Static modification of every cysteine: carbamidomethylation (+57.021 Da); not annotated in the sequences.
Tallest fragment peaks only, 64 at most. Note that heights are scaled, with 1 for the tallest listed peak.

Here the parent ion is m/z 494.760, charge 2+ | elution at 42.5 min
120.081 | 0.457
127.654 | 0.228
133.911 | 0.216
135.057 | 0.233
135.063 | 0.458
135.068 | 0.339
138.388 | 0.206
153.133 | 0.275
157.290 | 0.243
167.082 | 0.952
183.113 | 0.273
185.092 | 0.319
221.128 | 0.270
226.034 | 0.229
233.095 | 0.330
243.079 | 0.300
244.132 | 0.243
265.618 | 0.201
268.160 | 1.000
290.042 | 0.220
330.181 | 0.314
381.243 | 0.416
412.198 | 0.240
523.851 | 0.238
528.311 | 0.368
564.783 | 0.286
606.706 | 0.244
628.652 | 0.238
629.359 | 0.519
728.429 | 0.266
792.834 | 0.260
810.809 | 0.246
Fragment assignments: 153.133 -> y1 +K(+6), 268.160 -> y2 +D, 381.243 -> y3 +L, 528.311 -> y4 +F, 629.359 -> y5 +T, 728.429 -> y6 +V, 243.079 -> b2-H2O, 233.095 -> a2, 120.081 -> imm(F)
Plausible peptides:
1) EMVTFLDK(+6) (confidence 99%)
Modified residues: a heavy SILAC label on K8 | Formula: C38[13C]6H71N9O14S | Matched intensity: 37% | Bonds covered: 6 of 7 | Source protein: Bifunctional epoxide hydrolase 2 (Ephx2, P34914) | Position in protein: 314-321 | Precursor neutral mass: 987.505 Da | Stretches of unproven order: E1-M2

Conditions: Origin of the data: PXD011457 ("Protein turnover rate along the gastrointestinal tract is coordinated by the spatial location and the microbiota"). Source organism: Mus musculus. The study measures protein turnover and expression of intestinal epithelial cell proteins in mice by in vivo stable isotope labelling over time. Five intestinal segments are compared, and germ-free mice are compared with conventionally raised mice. Sample details: treatment: germ-free. Digestion protease: trypsin. How were the ions fragmented? By HCD.